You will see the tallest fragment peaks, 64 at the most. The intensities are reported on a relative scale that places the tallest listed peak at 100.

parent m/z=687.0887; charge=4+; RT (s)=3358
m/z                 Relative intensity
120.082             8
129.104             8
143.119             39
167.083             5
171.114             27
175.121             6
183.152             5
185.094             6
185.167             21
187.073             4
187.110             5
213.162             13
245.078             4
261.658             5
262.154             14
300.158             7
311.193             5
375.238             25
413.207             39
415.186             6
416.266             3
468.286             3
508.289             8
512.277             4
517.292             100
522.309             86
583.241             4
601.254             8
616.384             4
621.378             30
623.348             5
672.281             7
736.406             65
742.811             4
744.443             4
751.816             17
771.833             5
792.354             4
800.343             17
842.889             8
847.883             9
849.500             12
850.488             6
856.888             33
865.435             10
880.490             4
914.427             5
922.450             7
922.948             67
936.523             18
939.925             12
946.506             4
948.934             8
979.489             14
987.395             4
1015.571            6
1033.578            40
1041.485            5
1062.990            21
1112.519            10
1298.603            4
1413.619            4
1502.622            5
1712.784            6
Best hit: GLEDGEAGEEEEKEPLPSLDVFLSR
ID confidence: confident
Modifications: none
Calculated mass: 2744.3028 Da
Bond coverage: 16 of 24
Observed mass: 2744.326 Da
Peak identities: 175.121 -> y1; 262.154 -> y2; 375.238 -> y3; 522.309 -> y4; 261.658 -> y4(2+); 621.378 -> y5; 311.193 -> y5(2+); 736.406 -> y6; 936.523 -> y8; 1033.578 -> y9; 517.292 -> y9(2+); 171.114 -> b2; 300.158 -> b3; 415.186 -> b4; 601.254 -> b6; 987.395 -> b10; 1502.622 -> b14; 751.816 -> b14(2+); 800.343 -> b15(2+); 856.888 -> b16(2+); 948.934 -> b18(2+); 1062.990 -> b20(2+); 1112.519 -> b21(2+); 1015.571 -> y9-H2O; 508.289 -> y9-H2O(2+); 583.241 -> b6-H2O; 742.811 -> b14-H2O(2+); 847.883 -> b16-H2O(2+); 939.925 -> b18-H2O(2+); 143.119 -> a2; 167.083 -> internal PS-H2O; 185.094 -> internal PS; 187.073 -> internal GE; 245.078 -> internal ED; 413.207 -> internal PSLD; 468.286 -> internal KEPL; 512.277 -> internal PSLDV; 623.348 -> internal PLPSLD; 120.082 -> immonium F

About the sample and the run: This sample is of Homo sapiens origin. The digesting enzyme was trypsin. Fragmented using HCD.